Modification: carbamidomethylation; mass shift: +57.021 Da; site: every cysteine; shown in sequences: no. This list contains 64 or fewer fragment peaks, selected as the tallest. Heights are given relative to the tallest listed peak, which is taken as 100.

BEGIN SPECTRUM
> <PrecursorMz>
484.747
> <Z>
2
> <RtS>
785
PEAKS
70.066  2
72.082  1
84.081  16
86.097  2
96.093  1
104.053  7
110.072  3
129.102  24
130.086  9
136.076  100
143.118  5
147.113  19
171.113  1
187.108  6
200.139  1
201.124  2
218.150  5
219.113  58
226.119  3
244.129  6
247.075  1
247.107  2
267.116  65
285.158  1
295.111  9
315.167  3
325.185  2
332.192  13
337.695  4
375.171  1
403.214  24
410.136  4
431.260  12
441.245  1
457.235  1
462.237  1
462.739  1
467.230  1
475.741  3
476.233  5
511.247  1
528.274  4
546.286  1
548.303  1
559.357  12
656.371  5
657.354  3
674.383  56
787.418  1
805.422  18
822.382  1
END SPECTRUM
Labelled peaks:
- y(1) +K, 147.11
- y(2) +A, 218.15
- y(3) +N, 332.19
- y(4) +V, 431.26
- y(5) +K, 559.36
- y(6) +D, 674.38
- y(6)++, 337.70
- y(7) +M, 805.42
- y(7)++, 403.21
- b(2) +YM, 295.11
- b(3) +D, 410.14
- b(7), 822.38
- y(1)-H2O, 129.10
- y(1)-NH3, 130.09
- y(2)-H2O, 200.14
- y(2)-NH3, 201.12
- y(3)-NH3, 315.17
- y(6)-H2O, 656.37
- y(6)-NH3, 657.35
- y(7)-H2O, 787.42
- a(2), 267.12
- precursor-H2O++, 475.74
- precursor-NH3++, 476.23
- internal-DK, 244.13
- internal-MD, 247.08
- internal-VNA, 285.16
- internal-MDK, 375.17
- immonium V, 72.08
- immonium K-NH3, 84.08
- immonium M, 104.05
- immonium Y, 136.08
Proposed peptide: YMDKVNAK
ID confidence: almost certain, 99%
Molecular formula: C42H69N11O13S | Calculated monoisotopic mass: 967.4797 Da | Intensity explained: 82% | Backbone bonds with an ion: 7 of 7 | Residues whose order the peaks leave open: none

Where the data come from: Proteolytic enzyme: trypsin.